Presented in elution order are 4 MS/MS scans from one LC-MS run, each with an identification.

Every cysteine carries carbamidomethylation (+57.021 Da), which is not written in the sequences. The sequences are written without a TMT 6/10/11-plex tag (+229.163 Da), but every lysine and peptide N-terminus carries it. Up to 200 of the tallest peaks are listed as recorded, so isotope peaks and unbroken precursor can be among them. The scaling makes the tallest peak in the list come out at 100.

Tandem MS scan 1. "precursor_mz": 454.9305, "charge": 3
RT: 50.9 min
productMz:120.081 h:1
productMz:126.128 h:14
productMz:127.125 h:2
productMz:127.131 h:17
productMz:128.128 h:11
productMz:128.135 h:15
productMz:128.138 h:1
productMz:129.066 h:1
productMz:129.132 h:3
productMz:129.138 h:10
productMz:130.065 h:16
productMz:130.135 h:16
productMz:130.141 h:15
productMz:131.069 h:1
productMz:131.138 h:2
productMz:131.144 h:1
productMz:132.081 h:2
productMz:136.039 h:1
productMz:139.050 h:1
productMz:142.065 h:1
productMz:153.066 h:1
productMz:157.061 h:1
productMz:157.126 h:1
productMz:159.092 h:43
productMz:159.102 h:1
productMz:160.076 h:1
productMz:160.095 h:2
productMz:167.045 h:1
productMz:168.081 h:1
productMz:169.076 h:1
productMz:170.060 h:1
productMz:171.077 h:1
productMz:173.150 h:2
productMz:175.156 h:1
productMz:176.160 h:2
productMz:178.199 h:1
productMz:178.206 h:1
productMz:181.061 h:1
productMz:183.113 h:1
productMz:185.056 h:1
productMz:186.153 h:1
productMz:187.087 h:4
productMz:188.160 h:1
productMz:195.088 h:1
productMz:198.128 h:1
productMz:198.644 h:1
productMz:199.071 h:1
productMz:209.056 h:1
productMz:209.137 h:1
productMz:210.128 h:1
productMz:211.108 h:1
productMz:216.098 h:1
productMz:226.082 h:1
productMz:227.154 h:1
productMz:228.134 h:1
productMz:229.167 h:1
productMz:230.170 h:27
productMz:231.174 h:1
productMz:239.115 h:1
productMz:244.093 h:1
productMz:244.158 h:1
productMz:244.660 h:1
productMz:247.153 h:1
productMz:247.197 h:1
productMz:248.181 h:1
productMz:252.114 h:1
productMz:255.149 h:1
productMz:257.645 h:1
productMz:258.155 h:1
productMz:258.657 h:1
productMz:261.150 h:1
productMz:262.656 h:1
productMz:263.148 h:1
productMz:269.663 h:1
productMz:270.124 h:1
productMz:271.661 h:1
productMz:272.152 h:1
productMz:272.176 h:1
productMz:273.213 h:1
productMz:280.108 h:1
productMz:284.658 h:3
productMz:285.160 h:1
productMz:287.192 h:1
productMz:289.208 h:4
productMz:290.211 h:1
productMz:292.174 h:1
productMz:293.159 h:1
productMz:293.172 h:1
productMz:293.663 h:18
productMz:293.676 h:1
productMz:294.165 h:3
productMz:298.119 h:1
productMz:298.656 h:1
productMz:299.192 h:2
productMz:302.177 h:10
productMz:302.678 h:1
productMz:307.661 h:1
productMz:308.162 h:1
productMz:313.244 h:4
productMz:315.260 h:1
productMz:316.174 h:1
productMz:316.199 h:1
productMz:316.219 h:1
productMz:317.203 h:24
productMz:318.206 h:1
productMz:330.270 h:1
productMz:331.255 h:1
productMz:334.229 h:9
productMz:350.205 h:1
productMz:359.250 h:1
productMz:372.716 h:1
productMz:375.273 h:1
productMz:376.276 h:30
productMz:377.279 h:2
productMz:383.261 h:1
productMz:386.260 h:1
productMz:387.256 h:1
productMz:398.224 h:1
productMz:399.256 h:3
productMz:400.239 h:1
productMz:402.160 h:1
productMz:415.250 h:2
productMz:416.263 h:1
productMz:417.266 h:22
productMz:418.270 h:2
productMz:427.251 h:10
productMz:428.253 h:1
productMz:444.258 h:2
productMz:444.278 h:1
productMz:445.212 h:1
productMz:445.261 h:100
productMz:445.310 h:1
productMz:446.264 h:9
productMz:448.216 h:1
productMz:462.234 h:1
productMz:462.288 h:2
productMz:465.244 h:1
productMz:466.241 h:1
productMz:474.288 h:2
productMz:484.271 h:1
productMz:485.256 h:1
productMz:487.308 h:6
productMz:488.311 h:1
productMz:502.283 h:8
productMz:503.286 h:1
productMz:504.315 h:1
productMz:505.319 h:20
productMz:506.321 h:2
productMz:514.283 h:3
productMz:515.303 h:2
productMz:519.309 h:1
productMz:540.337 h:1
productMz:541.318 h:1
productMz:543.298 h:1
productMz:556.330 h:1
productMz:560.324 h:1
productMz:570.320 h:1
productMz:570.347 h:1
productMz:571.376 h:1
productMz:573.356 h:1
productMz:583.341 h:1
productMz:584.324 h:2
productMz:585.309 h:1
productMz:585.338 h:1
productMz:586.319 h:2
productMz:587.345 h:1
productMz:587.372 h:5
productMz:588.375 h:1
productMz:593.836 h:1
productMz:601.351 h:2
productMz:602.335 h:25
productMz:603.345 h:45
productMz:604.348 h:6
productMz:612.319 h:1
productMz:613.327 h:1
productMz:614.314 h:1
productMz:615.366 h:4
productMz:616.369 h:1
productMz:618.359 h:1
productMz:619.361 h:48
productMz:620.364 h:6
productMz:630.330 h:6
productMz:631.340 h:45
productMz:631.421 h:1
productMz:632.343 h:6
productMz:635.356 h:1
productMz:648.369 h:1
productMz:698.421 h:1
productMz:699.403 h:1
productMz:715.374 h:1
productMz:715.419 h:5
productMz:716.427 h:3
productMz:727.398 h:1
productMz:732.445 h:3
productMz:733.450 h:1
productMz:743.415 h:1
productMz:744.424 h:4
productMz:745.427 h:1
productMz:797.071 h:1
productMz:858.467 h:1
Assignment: SQWLNEK
Est. probability: 99%
Also possible: none
Ion assignments: b2 (445.26), y3 (619.36), b3 (631.34), a3 (603.35), imm. W (159.09), y1 (376.28), intact tag (230.17), y3-NH3 (602.34), b1 (317.20), a2 (417.27), y2 (505.32), reporter (127.13), reporter (130.14), reporter (128.14), reporter (130.14), reporter (126.13), reporter (128.13), reporter (129.14), b2-H2O (427.25), b2 isotope (446.26), y2-H2O (487.31), y3 isotope (620.36), b3 isotope (632.34), a3 isotope (604.35), y4-NH3 (715.42), b4 (744.42), a1 (289.21), reporter (129.13), y4 (732.45), a4 (716.43), reporter (131.14), y1 isotope (377.28), reporter (127.13), imm. W isotope (160.10), y3-H2O (601.35), y2 isotope (506.32), a2 isotope (418.27), b3-NH3 (614.31), b1 isotope (318.21), y2-H2O 2+ (244.16), int. NE-H2O (226.08), b5 (858.47), intact tag isotope (231.17), int. NE-CO (216.10), y2-H2O isotope (488.31), y1-NH3 (359.25), int. LN (228.13), b2-H2O isotope (428.25), b4 isotope (745.43), int. NE (244.09), y4 isotope (733.45), reporter (131.14), b4-NH3 (727.40), a1 isotope (290.21), y2-H2O 2+ isotope (244.66), reporter (128.14)

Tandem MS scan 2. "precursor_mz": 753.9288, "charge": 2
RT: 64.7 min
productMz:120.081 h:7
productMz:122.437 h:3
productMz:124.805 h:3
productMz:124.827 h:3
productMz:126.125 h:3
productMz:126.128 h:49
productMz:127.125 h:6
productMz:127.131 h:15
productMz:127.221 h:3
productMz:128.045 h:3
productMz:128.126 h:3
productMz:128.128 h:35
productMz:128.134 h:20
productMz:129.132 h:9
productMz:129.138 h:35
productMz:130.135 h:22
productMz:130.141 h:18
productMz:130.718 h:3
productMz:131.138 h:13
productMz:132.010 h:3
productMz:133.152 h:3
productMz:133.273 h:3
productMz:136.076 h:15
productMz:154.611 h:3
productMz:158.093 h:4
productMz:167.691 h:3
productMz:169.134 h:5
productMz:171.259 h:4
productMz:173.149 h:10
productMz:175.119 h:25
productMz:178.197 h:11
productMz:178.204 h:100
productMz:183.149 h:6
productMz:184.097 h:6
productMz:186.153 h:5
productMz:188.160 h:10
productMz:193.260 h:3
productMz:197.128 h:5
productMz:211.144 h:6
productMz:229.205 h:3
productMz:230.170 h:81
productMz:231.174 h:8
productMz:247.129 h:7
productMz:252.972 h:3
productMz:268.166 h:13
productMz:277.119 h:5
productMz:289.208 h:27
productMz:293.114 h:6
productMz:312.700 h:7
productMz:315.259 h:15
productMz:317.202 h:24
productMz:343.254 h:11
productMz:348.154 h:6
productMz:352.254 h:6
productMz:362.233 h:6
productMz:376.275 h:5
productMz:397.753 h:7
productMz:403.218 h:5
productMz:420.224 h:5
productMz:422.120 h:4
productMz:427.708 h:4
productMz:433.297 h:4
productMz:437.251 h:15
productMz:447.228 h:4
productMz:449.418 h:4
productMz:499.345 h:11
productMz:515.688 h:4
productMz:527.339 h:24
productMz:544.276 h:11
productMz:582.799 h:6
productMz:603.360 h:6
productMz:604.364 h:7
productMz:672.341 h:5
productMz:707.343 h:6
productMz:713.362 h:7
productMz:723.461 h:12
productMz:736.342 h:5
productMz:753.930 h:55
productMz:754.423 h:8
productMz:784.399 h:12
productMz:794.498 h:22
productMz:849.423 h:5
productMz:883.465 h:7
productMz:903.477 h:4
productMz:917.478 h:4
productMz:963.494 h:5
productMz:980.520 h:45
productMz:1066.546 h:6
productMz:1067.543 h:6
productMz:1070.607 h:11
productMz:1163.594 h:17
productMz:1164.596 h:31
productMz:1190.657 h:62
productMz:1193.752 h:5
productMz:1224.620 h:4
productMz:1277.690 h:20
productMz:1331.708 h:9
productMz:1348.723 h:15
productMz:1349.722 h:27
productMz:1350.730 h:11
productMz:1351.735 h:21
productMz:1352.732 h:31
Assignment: SPLPVAFEYVR
Est. probability: 99%
Also possible: none
Ion assignments: intact tag (230.17), y10 (1190.66), precursor 2+ (753.93), reporter (126.13), y8 (980.52), reporter (128.13), reporter (129.14), a1 (289.21), y1 (175.12), b1 (317.20), b3 (527.34), b6 (794.50), reporter (130.14), reporter (128.13), reporter (130.14), imm. Y (136.08), reporter (127.13), y3 (437.25), reporter (131.14), int. PVA (268.17), b5 (723.46), y6 (784.40), int. PVAFE (544.28), a3 (499.35), b8 (1070.61), reporter (129.13), intact tag isotope (231.17), y7 (883.47), y5 (713.36), imm. F (120.08), reporter (127.13), int. AFE (348.15), int. PVAFEY (707.34), y3-NH3 (420.22), y8-NH3 (963.49), y1-NH3 (158.09), reporter (126.13), reporter (128.13)

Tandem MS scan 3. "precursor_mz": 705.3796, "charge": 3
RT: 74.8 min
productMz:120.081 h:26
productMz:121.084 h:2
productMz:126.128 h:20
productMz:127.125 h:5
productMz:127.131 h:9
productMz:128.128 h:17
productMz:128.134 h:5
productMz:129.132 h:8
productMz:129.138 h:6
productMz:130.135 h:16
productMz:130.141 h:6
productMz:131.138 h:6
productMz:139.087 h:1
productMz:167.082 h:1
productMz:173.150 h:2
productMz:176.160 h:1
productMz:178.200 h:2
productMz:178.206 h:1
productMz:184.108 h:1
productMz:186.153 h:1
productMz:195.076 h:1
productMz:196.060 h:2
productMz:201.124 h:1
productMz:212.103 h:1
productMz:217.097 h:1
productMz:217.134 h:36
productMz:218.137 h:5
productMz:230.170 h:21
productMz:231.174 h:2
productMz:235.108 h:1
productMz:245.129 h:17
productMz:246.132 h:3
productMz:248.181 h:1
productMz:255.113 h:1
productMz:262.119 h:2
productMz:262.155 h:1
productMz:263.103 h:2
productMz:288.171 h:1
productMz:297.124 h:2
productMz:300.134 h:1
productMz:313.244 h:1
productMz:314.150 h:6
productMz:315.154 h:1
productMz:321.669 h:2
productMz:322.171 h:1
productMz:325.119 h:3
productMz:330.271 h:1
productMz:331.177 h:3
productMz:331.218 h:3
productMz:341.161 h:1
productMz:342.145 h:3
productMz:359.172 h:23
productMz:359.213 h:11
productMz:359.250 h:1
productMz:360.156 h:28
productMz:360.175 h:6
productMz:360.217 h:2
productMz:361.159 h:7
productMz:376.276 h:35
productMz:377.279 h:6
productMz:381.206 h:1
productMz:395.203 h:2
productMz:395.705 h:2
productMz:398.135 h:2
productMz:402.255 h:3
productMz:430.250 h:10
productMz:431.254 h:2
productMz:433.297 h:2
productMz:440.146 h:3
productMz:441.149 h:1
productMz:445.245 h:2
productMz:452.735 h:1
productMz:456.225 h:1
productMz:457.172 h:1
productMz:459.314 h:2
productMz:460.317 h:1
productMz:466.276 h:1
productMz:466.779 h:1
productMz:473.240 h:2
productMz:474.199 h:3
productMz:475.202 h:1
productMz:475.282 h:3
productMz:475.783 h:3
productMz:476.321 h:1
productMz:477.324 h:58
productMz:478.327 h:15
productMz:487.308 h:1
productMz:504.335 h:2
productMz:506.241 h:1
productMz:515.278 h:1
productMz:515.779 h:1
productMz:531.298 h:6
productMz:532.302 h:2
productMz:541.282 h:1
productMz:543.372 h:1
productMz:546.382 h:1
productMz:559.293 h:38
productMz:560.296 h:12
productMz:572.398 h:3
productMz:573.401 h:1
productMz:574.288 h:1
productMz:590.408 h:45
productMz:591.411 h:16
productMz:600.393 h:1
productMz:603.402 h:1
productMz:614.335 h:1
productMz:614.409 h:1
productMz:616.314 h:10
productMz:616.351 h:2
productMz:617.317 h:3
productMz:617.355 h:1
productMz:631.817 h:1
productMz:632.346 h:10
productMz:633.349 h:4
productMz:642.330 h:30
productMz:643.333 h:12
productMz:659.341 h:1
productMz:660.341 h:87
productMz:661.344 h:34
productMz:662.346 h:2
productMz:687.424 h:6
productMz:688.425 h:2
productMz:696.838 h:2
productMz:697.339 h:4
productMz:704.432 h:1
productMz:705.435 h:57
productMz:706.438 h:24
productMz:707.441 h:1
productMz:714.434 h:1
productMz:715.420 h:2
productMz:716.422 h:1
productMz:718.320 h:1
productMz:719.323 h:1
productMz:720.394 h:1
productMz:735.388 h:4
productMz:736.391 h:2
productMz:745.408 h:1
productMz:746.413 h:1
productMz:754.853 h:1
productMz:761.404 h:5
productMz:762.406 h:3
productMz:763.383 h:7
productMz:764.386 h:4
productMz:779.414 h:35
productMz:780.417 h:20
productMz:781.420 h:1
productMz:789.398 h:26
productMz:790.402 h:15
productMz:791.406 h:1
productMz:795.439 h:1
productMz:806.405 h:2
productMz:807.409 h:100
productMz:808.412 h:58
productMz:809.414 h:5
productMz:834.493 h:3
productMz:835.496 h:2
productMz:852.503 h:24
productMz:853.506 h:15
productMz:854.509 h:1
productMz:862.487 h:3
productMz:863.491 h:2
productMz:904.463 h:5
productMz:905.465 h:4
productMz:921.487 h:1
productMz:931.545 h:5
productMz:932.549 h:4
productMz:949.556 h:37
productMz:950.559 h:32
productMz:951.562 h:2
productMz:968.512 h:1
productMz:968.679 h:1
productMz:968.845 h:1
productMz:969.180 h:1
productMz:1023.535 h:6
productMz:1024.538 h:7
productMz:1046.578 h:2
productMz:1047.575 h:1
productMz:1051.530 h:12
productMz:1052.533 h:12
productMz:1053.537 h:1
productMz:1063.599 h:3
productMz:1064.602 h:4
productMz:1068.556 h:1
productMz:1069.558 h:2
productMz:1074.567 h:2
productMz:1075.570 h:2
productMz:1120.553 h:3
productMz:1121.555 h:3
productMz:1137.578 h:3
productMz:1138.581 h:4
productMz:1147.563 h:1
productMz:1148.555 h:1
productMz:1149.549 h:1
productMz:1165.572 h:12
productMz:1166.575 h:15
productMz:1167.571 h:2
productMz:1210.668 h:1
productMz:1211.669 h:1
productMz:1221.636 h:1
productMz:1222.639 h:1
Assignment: EAETFPFNPFDLTK
Est. probability: 99%
Also possible: none
Ion assignments: b5 (807.41), b4 (660.34), b5 isotope (808.41), y2 (477.32), y3 (590.41), b3 (559.29), y6 (949.56), int. FP-CO (217.13), y1 (376.28), a5 (779.41), b4 isotope (661.34), y6 isotope (950.56), b4-H2O (642.33), int. PFD (360.16), b5-H2O (789.40), imm. F (120.08), y5 (852.50), int. PFN (359.17), intact tag (230.17), a5 isotope (780.42), reporter (126.13), int. FP (245.13), reporter (128.13), y3 isotope (591.41), reporter (130.14), b5-H2O isotope (790.40), b8 isotope (1166.58), y5 isotope (853.51), y2 isotope (478.33), b4-H2O isotope (643.33), b3 isotope (560.30), b8 (1165.57), b7 isotope (1052.53), b7 (1051.53), b1 (359.21), a4 (632.35), b2 (430.25), reporter (127.13), reporter (129.13), a7 isotope (1024.54), int. PFD isotope (361.16), a7 (1023.54), a3 (531.30), reporter (130.14), y1 isotope (377.28), reporter (131.14), reporter (129.14), y4-H2O (687.42), int. FP-CO isotope (218.14), reporter (128.13), b6 (904.46), y6-H2O (931.55), reporter (127.13), b5 2nd isotope (809.41), a4 isotope (633.35), b6 isotope (905.47), y7 isotope (1064.60), a8 isotope (1138.58), y6-H2O isotope (932.55), y7 (1063.60), y3-H2O (572.40), a8 (1137.58), y5-H2O (834.49), a2 (402.26), y6 2+ isotope (475.78), a1 (331.22), int. FP isotope (246.13), y6 2+ (475.28), int. NPFD (474.20), b8 2nd isotope (1167.57), b2 isotope (431.25), y2-H2O (459.31), y6 2nd isotope (951.56), imm. F isotope (121.08), int. FN (262.12), a3 isotope (532.30), y4-H2O isotope (688.43), y5-H2O isotope (835.50), b4 2nd isotope (662.35), int. PFDL (473.24), intact tag isotope (231.17), int. FD (263.10), y7-NH3 (1046.58), b8-NH3 (1148.56), y6-H2O 2+ (466.28), int. PFNPFD (718.32), a5 2nd isotope (781.42), y3-H2O isotope (573.40), b5-H2O 2nd isotope (791.41), int. NP (212.10), y7-NH3 isotope (1047.58), int. NP-CO (184.11), y1-NH3 (359.25), int. NPFD isotope (475.20), y5 2nd isotope (854.51), b3-H2O (541.28), int. PFDLT (574.29), y6-H2O 2+ isotope (466.78), int. FPFN (506.24), y8 (1210.67), int. PFNP (456.23), b8-NH3 isotope (1149.55), b7 2nd isotope (1053.54), b8-H2O (1147.56), int. PFNPFD isotope (719.32), int. FD-CO (235.11), y2-H2O isotope (460.32)

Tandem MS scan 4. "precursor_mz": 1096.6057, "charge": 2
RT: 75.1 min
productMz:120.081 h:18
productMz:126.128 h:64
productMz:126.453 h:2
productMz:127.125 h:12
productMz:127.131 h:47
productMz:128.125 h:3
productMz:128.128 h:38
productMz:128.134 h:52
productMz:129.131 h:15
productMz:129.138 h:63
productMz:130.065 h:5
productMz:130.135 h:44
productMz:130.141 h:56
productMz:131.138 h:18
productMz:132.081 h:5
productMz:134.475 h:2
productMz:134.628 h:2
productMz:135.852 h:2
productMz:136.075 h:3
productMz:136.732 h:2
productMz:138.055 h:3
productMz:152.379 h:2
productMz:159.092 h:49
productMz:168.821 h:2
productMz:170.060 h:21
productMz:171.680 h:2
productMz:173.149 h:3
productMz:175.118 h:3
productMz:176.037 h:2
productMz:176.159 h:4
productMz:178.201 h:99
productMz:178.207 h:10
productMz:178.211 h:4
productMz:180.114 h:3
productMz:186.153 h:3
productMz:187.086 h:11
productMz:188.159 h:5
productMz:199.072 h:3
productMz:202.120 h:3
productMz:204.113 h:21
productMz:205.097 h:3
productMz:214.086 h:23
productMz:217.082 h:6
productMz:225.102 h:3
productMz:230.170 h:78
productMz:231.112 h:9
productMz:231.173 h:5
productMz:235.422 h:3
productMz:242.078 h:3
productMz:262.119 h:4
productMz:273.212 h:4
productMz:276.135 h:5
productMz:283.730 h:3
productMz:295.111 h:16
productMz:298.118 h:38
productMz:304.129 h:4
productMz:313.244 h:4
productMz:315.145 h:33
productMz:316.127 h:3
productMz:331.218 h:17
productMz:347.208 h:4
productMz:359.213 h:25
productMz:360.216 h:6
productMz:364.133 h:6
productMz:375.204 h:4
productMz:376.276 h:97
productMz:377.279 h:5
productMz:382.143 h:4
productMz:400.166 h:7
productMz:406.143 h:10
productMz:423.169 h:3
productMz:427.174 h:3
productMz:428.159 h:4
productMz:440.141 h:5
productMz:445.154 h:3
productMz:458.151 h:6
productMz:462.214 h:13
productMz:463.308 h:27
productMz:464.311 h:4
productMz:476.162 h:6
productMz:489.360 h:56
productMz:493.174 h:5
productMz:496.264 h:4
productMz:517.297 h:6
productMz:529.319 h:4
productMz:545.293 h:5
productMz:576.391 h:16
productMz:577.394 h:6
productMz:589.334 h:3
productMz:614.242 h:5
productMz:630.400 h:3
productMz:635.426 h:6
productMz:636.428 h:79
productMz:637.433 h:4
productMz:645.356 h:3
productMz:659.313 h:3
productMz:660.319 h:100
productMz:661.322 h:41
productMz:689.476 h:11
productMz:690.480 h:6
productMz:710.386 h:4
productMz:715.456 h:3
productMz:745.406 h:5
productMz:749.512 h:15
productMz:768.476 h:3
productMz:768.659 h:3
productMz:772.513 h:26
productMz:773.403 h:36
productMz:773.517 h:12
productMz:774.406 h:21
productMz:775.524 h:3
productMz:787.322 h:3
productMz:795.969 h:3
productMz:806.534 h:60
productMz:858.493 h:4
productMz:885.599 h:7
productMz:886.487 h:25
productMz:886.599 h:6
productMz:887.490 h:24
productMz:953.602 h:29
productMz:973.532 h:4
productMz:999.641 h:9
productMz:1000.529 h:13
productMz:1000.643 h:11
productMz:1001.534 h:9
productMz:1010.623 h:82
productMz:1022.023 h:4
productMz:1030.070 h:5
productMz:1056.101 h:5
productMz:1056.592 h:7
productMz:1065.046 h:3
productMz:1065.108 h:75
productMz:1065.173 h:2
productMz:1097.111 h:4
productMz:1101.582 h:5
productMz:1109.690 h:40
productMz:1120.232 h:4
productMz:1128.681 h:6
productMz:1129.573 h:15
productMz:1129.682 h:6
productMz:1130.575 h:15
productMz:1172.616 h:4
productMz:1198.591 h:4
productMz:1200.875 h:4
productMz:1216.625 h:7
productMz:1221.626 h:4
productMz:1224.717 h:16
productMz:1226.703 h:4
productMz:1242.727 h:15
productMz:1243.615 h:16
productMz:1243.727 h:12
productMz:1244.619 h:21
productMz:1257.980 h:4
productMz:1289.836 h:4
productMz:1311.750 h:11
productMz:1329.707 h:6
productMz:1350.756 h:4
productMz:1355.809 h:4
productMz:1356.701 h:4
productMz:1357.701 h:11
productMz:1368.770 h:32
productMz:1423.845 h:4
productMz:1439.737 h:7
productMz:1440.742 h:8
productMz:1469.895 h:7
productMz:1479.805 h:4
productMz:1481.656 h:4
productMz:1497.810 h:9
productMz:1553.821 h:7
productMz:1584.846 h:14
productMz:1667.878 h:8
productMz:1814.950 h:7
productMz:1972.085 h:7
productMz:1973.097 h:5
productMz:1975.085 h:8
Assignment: EWDLLNENIM(ox)LLSK
Est. probability: 99%
Also possible: none
Ion assignments: b3 (660.32), y1 (376.28), intact tag (230.17), reporter (126.13), reporter (129.14), reporter (130.14), reporter (128.13), imm. W (159.09), reporter (127.13), reporter (130.14), b3 isotope (661.32), reporter (128.13), b4 (773.40), y2 (463.31), y5-CH4SO (772.51), b1 (359.21), b5 (886.49), b5 isotope (887.49), b4 isotope (774.41), b8 isotope (1244.62), reporter (131.14), a1 (331.22), b8 (1243.62), y3 (576.39), reporter (129.13), b7 (1129.57), b7 isotope (1130.58), y9-CH4SO (1242.73), b6 (1000.53), reporter (127.13), y9-CH4SO isotope (1243.73), y5-CH4SO isotope (773.52), y4 (689.48), y7-CH4SO isotope (1000.64), b6 isotope (1001.53), y7-CH4SO (999.64), b10-CH4SO isotope (1440.74), b10-CH4SO (1439.74), y6-CH4SO (885.60), y8-CH4SO (1128.68), y4 isotope (690.48), b1 isotope (360.22), a2 (517.30), y6-CH4SO isotope (886.60), y8-CH4SO isotope (1129.68), y3 isotope (577.39), intact tag isotope (231.17), b2 (545.29), a7 (1101.58), a4 (745.41), y1 isotope (377.28), y10-CH4SO (1355.81), a5 (858.49), y2 isotope (464.31), b9 (1356.70), y9-NH3 2+ (645.36), reporter (128.13)

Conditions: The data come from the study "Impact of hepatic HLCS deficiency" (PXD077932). Biological source: Mus musculus. Sample details: run type: fraction series; material: liver; genotype: Hlcs floxed; time: 24 h fasted; tmt mix: eGFP-injected control and iCre-injected Hlcs liver knockout; fraction: 8. Peptides were generated by digestion with trypsin. Spectra were recorded on Orbitrap Fusion Lumos using HCD fragmentation.